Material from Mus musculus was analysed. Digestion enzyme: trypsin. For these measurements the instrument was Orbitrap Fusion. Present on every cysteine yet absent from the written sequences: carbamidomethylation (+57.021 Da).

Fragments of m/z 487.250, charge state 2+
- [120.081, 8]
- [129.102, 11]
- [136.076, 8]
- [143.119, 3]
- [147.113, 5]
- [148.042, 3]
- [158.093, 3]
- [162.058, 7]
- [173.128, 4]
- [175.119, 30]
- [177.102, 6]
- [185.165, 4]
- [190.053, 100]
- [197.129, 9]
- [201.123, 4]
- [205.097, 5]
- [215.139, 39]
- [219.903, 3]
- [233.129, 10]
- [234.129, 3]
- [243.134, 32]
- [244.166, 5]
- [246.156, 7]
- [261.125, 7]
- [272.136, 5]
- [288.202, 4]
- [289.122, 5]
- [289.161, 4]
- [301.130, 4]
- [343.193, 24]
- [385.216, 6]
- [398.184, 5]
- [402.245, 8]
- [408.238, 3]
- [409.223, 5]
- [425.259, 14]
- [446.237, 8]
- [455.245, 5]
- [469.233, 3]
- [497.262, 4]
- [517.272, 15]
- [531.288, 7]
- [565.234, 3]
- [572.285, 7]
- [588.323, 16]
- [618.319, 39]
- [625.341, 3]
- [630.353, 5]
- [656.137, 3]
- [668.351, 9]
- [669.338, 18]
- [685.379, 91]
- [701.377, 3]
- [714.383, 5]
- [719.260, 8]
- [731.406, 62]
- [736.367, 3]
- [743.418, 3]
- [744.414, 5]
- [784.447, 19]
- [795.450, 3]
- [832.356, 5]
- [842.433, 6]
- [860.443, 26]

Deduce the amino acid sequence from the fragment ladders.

The neutral mass of the precursor (m/z 487.250, 2+) is 972.485 Da.

y-ion series, C-terminus onward, starting at 19.018 (water plus a proton):
y1 175.119: +156.101 = R
y2 288.202: +113.083 = L/I
y3 425.259: +137.057 = H
y4 588.323: +163.064 = Y
y5 685.379: +97.056 = P
y6 784.447: +99.068 = V
Difference between MH+ and the last y ion: 189.05 = M(+15.99) with the terminal +42.01

b series, N-terminal residue first, counted from a proton (1.007):
b1 190.053: +189.046 = M(+15.99) with the terminal +42.01
b2 289.122: +99.069 = V

(+42.01)-M(+15.99)VPYHIR, calculated mass 972.485 Da, is the peptide that was matched. Note that the steps do not separate L from I.

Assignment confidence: 99%
Interpreted peaks: 175.119 (y1), 288.202 (y2), 425.259 (y3), 588.323 (y4), 685.379 (y5), 343.193 (y5 2+), 784.447 (y6), 190.053 (b1), 289.122 (b2), 158.093 (y1-NH3), 408.238 (y3-NH3), 668.351 (y5-NH3), 162.058 (a1), 261.125 (a2), 197.129 (int VP), 301.130 (int YH), 398.184 (int PYH), 136.076 (Y immonium)
Further peaks fit a co-eluting peptide: IEISELNR/2 at m/z 487.27, with 243.134 (b2), 289.161 (y2), 402.245 (y3), 531.288 (y4), 618.319 (y5), 731.406 (y6), 860.443 (y7)